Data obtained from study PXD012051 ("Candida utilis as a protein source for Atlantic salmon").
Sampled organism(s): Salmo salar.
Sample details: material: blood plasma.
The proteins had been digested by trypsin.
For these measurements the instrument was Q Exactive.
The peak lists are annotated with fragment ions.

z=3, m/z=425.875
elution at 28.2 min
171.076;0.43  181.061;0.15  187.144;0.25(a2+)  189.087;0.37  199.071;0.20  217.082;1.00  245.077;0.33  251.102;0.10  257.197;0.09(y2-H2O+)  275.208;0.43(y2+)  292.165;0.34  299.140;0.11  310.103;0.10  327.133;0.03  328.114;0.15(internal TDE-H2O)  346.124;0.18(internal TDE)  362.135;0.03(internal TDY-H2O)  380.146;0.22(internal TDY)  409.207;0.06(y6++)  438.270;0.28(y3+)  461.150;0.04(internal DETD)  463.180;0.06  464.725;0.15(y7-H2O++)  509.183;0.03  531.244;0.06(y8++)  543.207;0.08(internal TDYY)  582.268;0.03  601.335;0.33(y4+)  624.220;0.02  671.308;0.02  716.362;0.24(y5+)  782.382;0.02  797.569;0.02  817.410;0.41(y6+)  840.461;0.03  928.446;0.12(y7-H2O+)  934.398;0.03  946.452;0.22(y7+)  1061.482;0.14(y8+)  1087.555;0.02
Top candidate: ITDETDYYKK - 99%
PTMs: none | Theoretical neutral mass: 1274.6030 Da | Share of listed intensity explained: 50% | Bond coverage: 7 of 9 | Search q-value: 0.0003 | Neutral mass: 1274.603 Da | Order not fixed by the main ion series: I1-T2